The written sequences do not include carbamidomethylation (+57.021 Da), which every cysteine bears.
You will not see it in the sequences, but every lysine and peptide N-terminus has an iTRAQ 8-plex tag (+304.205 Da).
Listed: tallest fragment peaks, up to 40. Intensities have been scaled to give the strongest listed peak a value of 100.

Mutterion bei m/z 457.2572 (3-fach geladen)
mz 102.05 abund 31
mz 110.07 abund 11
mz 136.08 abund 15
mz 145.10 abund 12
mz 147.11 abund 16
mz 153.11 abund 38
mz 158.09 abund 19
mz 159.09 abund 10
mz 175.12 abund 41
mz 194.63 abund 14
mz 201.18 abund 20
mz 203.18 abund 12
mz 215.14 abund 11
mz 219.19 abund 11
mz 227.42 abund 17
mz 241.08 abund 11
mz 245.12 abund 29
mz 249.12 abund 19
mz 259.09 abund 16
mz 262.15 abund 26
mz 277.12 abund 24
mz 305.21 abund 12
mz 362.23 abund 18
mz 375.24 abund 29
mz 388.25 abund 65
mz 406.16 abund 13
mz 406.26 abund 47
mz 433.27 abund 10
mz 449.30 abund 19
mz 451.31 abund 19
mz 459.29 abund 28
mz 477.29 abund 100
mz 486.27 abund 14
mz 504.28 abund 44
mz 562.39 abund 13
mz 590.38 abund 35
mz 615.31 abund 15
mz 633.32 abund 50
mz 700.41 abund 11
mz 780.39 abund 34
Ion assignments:
ion	m/z
imm. E	102.05
y1-NH3	158.09
y1	175.12
internal EE-H2O	241.08
y2-NH3	245.12
internal FE-CO	249.12
internal EE	259.09
y2	262.15
internal FE	277.12
whole tag	305.21
y3	375.24
internal FEE	406.16
b1	406.26
a2	449.30
b2-H2O	459.29
b2	477.29
y4-H2O	486.27
y4	504.28
a3	562.39
b3	590.38
y5-H2O	615.31
y5	633.32
y6	780.39
Peptide call: TALFEEISR, almost certain, 99%
Mods: only the fixed ones
Molecular formula: C54[13C]7H100N15[15N]O19
Precursor mass error: -4.2 ppm
Intensity explained: 68%
Bond coverage: 8 of 8
Protein: Structural maintenance of chromosomes protein (SMC1A, A0A452DY79)
Organism: Capra hircus
Observed mass: 1368.750 Da
Residues the ladder does not order: none

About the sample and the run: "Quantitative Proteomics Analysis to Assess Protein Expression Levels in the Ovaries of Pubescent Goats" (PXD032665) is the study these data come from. Species of origin: Capra hircus. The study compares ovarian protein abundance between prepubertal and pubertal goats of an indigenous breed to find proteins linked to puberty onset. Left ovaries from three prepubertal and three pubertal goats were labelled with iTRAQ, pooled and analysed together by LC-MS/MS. Conditions of this sample: strain: Anhui white goat; material: ovary; itraq mix: prepubertal and pubertal ovaries. The peptides come from proteins digested with trypsin. Tandem mass spectra were obtained on Q Exactive HF.